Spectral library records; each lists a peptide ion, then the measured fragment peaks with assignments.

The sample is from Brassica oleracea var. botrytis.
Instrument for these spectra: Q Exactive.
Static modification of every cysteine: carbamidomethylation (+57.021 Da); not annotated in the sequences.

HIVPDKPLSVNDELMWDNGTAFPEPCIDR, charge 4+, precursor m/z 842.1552
x = 251.1499 | ab = 19 | ann = b2+
x = 255.1085 | ab = 3
x = 270.1808 | ab = 8
x = 285.0865 | ab = 3
x = 299.1705 | ab = 3
x = 302.1134 | ab = 3 | ann = internal WD
x = 330.6598 | ab = 7 | ann = y5++
x = 332.2072 | ab = 15 | ann = b3-H2O+
x = 341.1803 | ab = 3 | ann = internal PDK
x = 341.2179 | ab = 3
x = 350.2183 | ab = 24 | ann = b3+
x = 353.1083 | ab = 4
x = 370.1326 | ab = 3
x = 443.7078 | ab = 11 | ann = y7++
x = 472.2012 | ab = 2 | ann = internal NDEL
x = 517.2379 | ab = 5 | ann = y8++
x = 539.1918 | ab = 3
x = 556.2157 | ab = 2
x = 562.2978 | ab = 4 | ann = b5+
x = 658.3510 | ab = 2 | ann = b12++
x = 660.3134 | ab = 32 | ann = y5+
x = 684.9026 | ab = 2
x = 713.8641 | ab = 2 | ann = b13-H2O++
x = 721.0183 | ab = 5 | ann = b19+++
x = 721.3503 | ab = 8 | ann = b19+++ isotope
x = 722.8755 | ab = 8 | ann = b13++
x = 723.0580 | ab = 2
x = 741.4376 | ab = 3
x = 743.0213 | ab = 4
x = 765.4187 | ab = 2
x = 765.9186 | ab = 2
x = 770.9077 | ab = 2 | ann = b14-NH3++
x = 779.4156 | ab = 17 | ann = b14++
x = 789.3568 | ab = 4 | ann = y6+
x = 805.4782 | ab = 6
x = 833.4075 | ab = 3
x = 835.9301 | ab = 3 | ann = b15-H2O++
x = 836.4387 | ab = 4 | ann = b15-H2O++ isotope
x = 844.9380 | ab = 15 | ann = b15++
x = 862.9931 | ab = 5
x = 869.3806 | ab = 2 | ann = y7-NH3+
x = 886.4088 | ab = 100 | ann = y7+
x = 898.5093 | ab = 5
x = 937.9709 | ab = 3 | ann = b16++
x = 938.4722 | ab = 4 | ann = b16++ isotope
x = 955.5264 | ab = 18
x = 995.4905 | ab = 4 | ann = b17++
x = 1029.0610 | ab = 30
x = 1033.4783 | ab = 24 | ann = y8+
x = 1084.5787 | ab = 4
x = 1086.6256 | ab = 2 | ann = b10+
x = 1093.0883 | ab = 14
x = 1095.5299 | ab = 3
x = 1104.5106 | ab = 15 | ann = y9+
x = 1128.6074 | ab = 21
x = 1178.1434 | ab = 6
x = 1205.5590 | ab = 3 | ann = y10+
x = 1208.6105 | ab = 4
x = 1262.5795 | ab = 3 | ann = y11+
x = 1339.6576 | ab = 4
x = 1438.7319 | ab = 2
x = 1557.8362 | ab = 2 | ann = b14+
x = 1558.8131 | ab = 2
x = 1688.8502 | ab = 3 | ann = b15+
Chance of being right: 0.99

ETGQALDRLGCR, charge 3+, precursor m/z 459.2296
x = 96.4541 | ab = 3
x = 97.5133 | ab = 7
x = 97.6293 | ab = 3
x = 97.6359 | ab = 4
x = 102.0550 | ab = 7 | ann = a1+
x = 112.0869 | ab = 4 | ann = imm(R-NH3)
x = 129.0659 | ab = 6
x = 129.1020 | ab = 7
x = 130.0855 | ab = 3
x = 140.0703 | ab = 27
x = 148.1821 | ab = 3
x = 157.1334 | ab = 4
x = 158.0808 | ab = 5
x = 168.8758 | ab = 3
x = 169.0604 | ab = 8
x = 174.9913 | ab = 4
x = 175.1181 | ab = 6 | ann = y1+
x = 185.0922 | ab = 14
x = 186.0859 | ab = 15 | ann = internal GQ
x = 195.0767 | ab = 12
x = 203.1024 | ab = 6 | ann = a2+
x = 210.0249 | ab = 6
x = 213.0863 | ab = 7 | ann = b2-H2O+
x = 269.1235 | ab = 4 | ann = internal TGQ-H2O
x = 287.1333 | ab = 13 | ann = internal TGQ
x = 331.1810 | ab = 30 | ann = y5++
x = 357.5199 | ab = 5
x = 371.1818 | ab = 12
x = 388.6938 | ab = 21 | ann = y6++
x = 392.1716 | ab = 7 | ann = y3+
x = 445.2363 | ab = 38 | ann = y7++
x = 480.7545 | ab = 100 | ann = y8++
x = 498.9518 | ab = 4
x = 501.5992 | ab = 4
x = 505.2537 | ab = 7 | ann = y4+
x = 527.3990 | ab = 3
x = 536.2729 | ab = 31 | ann = y9-NH3++
x = 537.1447 | ab = 4
x = 544.7878 | ab = 9 | ann = y9++
x = 555.7766 | ab = 26
x = 564.7841 | ab = 17 | ann = y10-NH3++
x = 573.2951 | ab = 61 | ann = y10++
x = 623.8192 | ab = 13 | ann = y11++
x = 624.3377 | ab = 3
x = 759.3519 | ab = 8 | ann = y6-NH3+
x = 904.1771 | ab = 4
x = 1084.0886 | ab = 4
Chance of being right: 0.99